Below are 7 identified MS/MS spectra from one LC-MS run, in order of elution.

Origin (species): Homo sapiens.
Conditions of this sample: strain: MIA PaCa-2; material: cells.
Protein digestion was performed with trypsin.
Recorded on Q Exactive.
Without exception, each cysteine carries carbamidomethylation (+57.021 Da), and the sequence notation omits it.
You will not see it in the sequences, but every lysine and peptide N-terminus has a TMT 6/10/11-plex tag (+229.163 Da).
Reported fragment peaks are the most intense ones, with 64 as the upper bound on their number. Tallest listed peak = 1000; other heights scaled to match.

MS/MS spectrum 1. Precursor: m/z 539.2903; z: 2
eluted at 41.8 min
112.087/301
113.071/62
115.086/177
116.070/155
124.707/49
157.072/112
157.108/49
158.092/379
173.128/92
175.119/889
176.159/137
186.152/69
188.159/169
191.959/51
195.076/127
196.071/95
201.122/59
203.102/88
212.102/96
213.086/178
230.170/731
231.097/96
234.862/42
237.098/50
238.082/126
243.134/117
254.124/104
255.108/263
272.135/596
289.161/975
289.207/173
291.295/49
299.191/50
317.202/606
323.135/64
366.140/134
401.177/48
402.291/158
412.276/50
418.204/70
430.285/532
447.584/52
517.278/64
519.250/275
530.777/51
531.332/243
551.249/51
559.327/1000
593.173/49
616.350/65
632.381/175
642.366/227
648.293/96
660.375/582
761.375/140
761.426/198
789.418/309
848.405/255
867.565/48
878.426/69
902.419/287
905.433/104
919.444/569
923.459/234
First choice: SLETENR
How sure: high
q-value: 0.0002; Measured neutral mass: 1076.566 Da
Labelled peaks: 175.119 [y1+], 289.161 [y2+], 418.204 [y3+], 519.250 [y4+], 648.293 [y5+], 761.375 [y6+], 317.202 [b1+], 430.285 [b2+], 559.327 [b3+], 660.375 [b4+], 789.418 [b5+], 157.108 [y1-H2O+], 158.092 [y1-NH3+], 272.135 [y2-NH3+], 401.177 [y3-NH3+], 412.276 [b2-H2O+], 642.366 [b4-H2O+], 289.207 [a1+], 402.291 [a2+], 531.332 [a3+], 632.381 [a4+], 761.426 [a5+], 530.777 [prec-NH3++], 203.102 [internal ET-CO], 213.086 [internal ET-H2O], 231.097 [internal ET], 243.134 [internal LE], 112.087 [imm(R-NH3)], 230.170 [cleaved tag]

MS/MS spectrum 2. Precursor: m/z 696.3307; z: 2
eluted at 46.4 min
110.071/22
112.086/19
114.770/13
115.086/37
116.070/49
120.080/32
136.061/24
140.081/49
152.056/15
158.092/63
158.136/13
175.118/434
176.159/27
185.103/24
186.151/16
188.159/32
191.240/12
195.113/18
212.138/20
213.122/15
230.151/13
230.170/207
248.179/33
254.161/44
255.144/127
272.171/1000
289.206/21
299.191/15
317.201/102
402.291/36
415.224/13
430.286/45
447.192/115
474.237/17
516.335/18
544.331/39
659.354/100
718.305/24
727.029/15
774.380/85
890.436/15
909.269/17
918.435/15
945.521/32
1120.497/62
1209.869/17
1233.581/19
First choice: SLNDDGSSDPR
How sure: high
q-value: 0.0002; Measured neutral mass: 1390.647 Da
Labelled peaks: 175.118 [y1+], 272.171 [y2+], 317.201 [b1+], 430.286 [b2+], 544.331 [b3+], 659.354 [b4+], 774.380 [b5+], 918.435 [b7+], 1120.497 [b9+], 158.092 [y1-NH3+], 254.161 [y2-H2O+], 255.144 [y2-NH3+], 289.206 [a1+], 402.291 [a2+], 516.335 [a3+], 890.436 [a7+], 112.086 [imm(R-NH3)], 230.170 [cleaved tag]

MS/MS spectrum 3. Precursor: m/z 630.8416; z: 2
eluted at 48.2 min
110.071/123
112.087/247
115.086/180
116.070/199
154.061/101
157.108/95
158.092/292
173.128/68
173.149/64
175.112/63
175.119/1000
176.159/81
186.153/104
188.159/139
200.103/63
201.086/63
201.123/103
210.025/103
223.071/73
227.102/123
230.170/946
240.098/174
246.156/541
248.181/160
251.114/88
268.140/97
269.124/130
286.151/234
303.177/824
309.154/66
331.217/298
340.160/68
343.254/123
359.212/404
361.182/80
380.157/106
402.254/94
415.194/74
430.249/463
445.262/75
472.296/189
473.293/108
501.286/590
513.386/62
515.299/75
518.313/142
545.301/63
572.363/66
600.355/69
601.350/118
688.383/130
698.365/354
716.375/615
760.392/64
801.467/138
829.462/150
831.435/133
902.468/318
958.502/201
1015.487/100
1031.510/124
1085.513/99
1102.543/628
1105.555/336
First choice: EAAQSIEQR
How sure: high
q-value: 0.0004; Measured neutral mass: 1259.669 Da
Labelled peaks: 175.119 [y1+], 303.177 [y2+], 545.301 [y4+], 760.392 [y6+], 831.435 [y7+], 902.468 [y8+], 359.212 [b1+], 430.249 [b2+], 501.286 [b3+], 716.375 [b5+], 829.462 [b6+], 958.502 [b7+], 157.108 [y1-H2O+], 158.092 [y1-NH3+], 286.151 [y2-NH3+], 415.194 [y3-NH3+], 698.365 [b5-H2O+], 331.217 [a1+], 402.254 [a2+], 473.293 [a3+], 688.383 [a5+], 801.467 [a6+], 173.128 [internal SI-CO], 200.103 [internal AQ], 201.123 [internal SI], 112.087 [imm(R-NH3)], 230.170 [cleaved tag]

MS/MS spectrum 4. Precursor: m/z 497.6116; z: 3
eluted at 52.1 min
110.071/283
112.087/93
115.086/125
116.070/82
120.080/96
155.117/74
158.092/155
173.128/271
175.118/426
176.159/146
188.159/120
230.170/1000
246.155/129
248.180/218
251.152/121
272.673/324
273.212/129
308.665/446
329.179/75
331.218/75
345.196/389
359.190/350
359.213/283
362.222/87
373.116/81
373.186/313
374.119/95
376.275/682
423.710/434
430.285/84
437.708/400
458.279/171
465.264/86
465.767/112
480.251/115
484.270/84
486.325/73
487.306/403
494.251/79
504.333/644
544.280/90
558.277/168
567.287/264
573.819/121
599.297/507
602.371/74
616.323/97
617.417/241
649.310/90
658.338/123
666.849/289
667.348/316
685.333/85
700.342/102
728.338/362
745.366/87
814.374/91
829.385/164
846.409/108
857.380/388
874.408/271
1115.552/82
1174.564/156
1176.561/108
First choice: DRDEEIQK
How sure: high
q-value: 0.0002; Measured neutral mass: 1489.813 Da
Labelled peaks: 376.275 [y1+], 504.333 [y2+], 617.417 [y3+], 573.819 [y7++], 345.196 [b1+], 251.152 [b2++], 616.323 [b3+], 308.665 [b3++], 745.366 [b4+], 373.186 [b4++], 874.408 [b5+], 437.708 [b5++], 494.251 [b6++], 1115.552 [b7+], 558.277 [b7++], 486.325 [y2-H2O+], 487.306 [y2-NH3+], 484.270 [b2-NH3+], 599.297 [b3-NH3+], 728.338 [b4-NH3+], 857.380 [b5-NH3+], 846.409 [a5+], 374.119 [internal DEE], 112.087 [imm(R-NH3)], 230.170 [cleaved tag]

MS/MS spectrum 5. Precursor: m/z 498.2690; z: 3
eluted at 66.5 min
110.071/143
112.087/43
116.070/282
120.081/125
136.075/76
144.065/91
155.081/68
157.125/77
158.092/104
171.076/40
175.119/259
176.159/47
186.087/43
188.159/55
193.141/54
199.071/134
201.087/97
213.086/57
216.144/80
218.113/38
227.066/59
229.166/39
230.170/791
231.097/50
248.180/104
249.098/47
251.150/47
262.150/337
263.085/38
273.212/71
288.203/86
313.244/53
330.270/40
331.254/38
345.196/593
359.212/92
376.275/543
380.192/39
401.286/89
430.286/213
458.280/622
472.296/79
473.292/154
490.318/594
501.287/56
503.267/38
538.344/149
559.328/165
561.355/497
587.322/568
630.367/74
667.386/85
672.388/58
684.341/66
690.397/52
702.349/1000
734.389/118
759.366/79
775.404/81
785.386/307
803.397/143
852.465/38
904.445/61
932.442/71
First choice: DLEDTEANK
How sure: high
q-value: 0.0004; Measured neutral mass: 1491.785 Da
Labelled peaks: 376.275 [y1+], 490.318 [y2+], 561.355 [y3+], 690.397 [y4+], 345.196 [b1+], 458.280 [b2+], 587.322 [b3+], 702.349 [b4+], 803.397 [b5+], 932.442 [b6+], 473.292 [y2-NH3+], 672.388 [y4-H2O+], 684.341 [b4-H2O+], 785.386 [b5-H2O+], 430.286 [a2+], 559.328 [a3+], 775.404 [a5+], 904.445 [a6+], 158.092 [internal AN-CO], 186.087 [internal AN], 201.087 [internal EA], 213.086 [internal TE-H2O], 231.097 [internal TE], 230.170 [cleaved tag]

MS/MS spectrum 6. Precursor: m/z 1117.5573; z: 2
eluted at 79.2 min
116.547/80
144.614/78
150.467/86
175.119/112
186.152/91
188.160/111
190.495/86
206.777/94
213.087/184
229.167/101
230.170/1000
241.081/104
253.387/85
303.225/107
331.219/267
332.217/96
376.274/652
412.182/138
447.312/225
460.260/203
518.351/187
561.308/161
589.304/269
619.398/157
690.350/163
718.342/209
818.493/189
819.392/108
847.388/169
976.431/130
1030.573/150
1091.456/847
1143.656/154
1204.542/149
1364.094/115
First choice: TEEEEEDLPDAQTAAK
How sure: high
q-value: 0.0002; Measured neutral mass: 2233.100 Da
Labelled peaks: 376.274 [y1+], 447.312 [y2+], 518.351 [y3+], 619.398 [y4+], 818.493 [y6+], 1030.573 [y8+], 1143.656 [y9+], 331.219 [b1+], 460.260 [b2+], 589.304 [b3+], 718.342 [b4+], 847.388 [b5+], 976.431 [b6+], 1091.456 [b7+], 1204.542 [b8+], 303.225 [a1+], 561.308 [a3+], 690.350 [a4+], 819.392 [a5+], 213.087 [internal PD], 412.182 [internal PDAQ], 230.170 [cleaved tag]

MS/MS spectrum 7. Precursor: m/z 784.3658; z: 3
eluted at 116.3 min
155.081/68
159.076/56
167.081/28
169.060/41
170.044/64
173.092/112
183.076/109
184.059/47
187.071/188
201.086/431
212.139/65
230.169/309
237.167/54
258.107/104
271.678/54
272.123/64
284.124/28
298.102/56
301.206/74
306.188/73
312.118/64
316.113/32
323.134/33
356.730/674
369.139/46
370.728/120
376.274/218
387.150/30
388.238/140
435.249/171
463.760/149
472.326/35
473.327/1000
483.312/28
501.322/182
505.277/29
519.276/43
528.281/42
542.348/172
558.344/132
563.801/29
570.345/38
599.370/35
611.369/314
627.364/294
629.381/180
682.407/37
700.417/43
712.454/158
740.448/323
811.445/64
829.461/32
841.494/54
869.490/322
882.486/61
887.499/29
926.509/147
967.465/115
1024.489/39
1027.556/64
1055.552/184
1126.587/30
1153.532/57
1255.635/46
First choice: ASLGS(+79.97)LEGEAEAEASS(+79.97)PK
How sure: high
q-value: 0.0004; Measured neutral mass: 2350.076 Da
Labelled peaks: 376.274 [y1+], 473.327 [y2+], 237.167 [y2++], 301.206 [b1+], 388.238 [b2+], 501.322 [b3+], 558.344 [b4+], 967.465 [b7+], 1024.489 [b8+], 1153.532 [b9+], 542.348 [y3-H3PO4+], 271.678 [y3-H3PO4++], 629.381 [y4-H3PO4+], 700.417 [y5-H3PO4+], 829.461 [y6-H3PO4+], 483.312 [b3-H2O+], 627.364 [b5-H3PO4+], 740.448 [b6-H3PO4+], 869.490 [b7-H3PO4+], 926.509 [b8-H3PO4+], 1055.552 [b9-H3PO4+], 1126.587 [b10-H3PO4+], 1255.635 [b11-H3PO4+], 159.076 [internal AS], 169.060 [internal EG-H2O], 173.092 [internal EA-CO], 183.076 [internal EA-H2O], 187.071 [internal EG], 201.086 [internal EA], 258.107 [internal GEA], 272.123 [internal AEA], 298.102 [internal EGE-H2O], 316.113 [internal EGE], 387.150 [internal EGEA], 230.169 [cleaved tag]